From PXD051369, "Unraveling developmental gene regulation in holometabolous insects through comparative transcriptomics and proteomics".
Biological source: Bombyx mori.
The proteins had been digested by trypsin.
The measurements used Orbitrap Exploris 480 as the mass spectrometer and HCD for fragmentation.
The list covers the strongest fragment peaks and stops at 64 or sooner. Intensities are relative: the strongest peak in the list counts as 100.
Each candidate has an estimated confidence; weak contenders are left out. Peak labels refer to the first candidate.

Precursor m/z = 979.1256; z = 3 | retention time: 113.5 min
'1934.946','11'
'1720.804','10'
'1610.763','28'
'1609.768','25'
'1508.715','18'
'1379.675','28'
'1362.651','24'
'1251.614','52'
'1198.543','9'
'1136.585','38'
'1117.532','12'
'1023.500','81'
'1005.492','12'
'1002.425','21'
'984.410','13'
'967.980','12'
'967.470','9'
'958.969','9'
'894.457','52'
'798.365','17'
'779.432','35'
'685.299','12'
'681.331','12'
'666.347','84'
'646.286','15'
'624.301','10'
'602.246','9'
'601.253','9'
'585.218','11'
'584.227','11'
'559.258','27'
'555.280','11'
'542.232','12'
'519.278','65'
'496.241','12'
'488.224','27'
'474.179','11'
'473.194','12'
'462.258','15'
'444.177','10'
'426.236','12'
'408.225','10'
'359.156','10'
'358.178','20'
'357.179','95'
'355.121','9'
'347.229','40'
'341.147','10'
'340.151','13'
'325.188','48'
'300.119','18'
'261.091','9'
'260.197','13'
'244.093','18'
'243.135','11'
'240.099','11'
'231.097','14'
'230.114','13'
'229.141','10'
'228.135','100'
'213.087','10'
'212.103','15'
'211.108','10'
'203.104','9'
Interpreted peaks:
260.197: y2 +LK
347.229: y3 +S
462.258: y4 +D
519.278: y5 +G
666.347: y6 +F
779.432: y7 +I
894.457: y8 +D
1023.500: y9 +E
1136.585: y10 +I
1251.614: y11 +D
1379.675: y12 +Q
1508.715: y13 +E
1609.768: y14 +T
967.470: y17++ +PVQ
228.135: b2 +NI
357.179: b3 +E
559.258: b5 +MA
646.286: b6 +S
1002.425: b10
1198.543: b12 +PV
1005.492: y9-H2O
1362.651: y12-NH3
681.331: y12-H2O++
1720.804: y15-NH3
958.969: y17-NH3++
211.108: b2-NH3
340.151: b3-NH3
542.232: b5-NH3
685.299: b7-H2O
984.410: b10-H2O
203.104: internal-TE-CO
212.103: internal-QT-H2O
213.087: internal-PN[Deamidated]
230.114: internal-QT
231.097: internal-TE
243.135: internal-IE
244.093: internal-QD
261.091: internal-EM
300.119: internal-PN[Deamidated]S
325.188: internal-PVQ
341.147: internal-QTE-H2O
359.156: internal-QTE
426.236: internal-PVQT
496.241: internal-PN[Deamidated]SPV
555.280: internal-PVQTE
624.301: internal-PN[Deamidated]SPVQ
967.980: y17++ 13C
1610.763: y14 13C
Peptide call: NIEMASGPN[Deamidated]SPVQTEQDIEDIFGDSLK
Est. probability: 95%
Could also be: none
Modified residues: deamidation on N9
Chemical formula: C124H195N31O49S
Calculated monoisotopic mass: 2934.3441 Da
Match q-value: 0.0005
Source protein: Egg-specific protein (693022, Q17219)
Species: Bombyx mori
Measured neutral mass: 2934.355 Da
Stretches of unproven order: N1-I2, M4-A5, G7-S10, P11-V12, L26-K27